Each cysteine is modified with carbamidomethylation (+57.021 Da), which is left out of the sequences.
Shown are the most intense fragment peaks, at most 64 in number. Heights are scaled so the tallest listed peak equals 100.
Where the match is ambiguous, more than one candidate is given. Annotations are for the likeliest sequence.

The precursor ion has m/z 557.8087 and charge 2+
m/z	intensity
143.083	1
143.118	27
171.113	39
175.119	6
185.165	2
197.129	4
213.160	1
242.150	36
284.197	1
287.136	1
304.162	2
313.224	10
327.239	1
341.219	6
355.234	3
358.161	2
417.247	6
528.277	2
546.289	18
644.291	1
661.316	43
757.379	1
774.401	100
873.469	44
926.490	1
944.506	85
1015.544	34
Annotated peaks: 175.12 [y(1)]; 304.16 [y(2)]; 417.25 [y(3)]; 546.29 [y(4)]; 661.32 [y(5)]; 774.40 [y(6)]; 873.47 [y(7)]; 944.51 [y(8)]; 1015.54 [y(9)]; 171.11 [b(2)]; 242.15 [b(3)]; 341.22 [b(4)]; 287.14 [y(2)-NH3]; 528.28 [y(4)-H2O]; 644.29 [y(5)-NH3]; 757.38 [y(6)-NH3]; 926.49 [y(8)-H2O]; 143.12 [a(2)]; 313.22 [a(4)]; 143.08 [int(AA)]; 185.17 [int(VL-CO)]; 213.16 [int(VL)]; 284.20 [int(AVL)]; 355.23 [int(AAVL)]; 358.16 [int(LDE)]
Peptide call: VAAVLDELER
Posterior probability: 99%
Lower-ranked matches: nothing close
Modified residues: none
Molecular formula: C48H83N13O17
Calculated monoisotopic mass: 1113.6030 Da
Backbone bonds with an ion: 9 of 9
Source protein: Lipid storage droplets surface-binding protein 2 isoform X1 (LOC113493424, A0A7E5VFY4)
Residues: 79-88
Order not fixed by the main ion series: none

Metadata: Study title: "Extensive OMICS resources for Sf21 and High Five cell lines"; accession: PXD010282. The study covers Spodoptera frugiperda and Trichoplusia ni. Digestion of the proteins employed trypsin. Processing: isotope clusters collapsed and converted to charge 1; other peaks left as measured.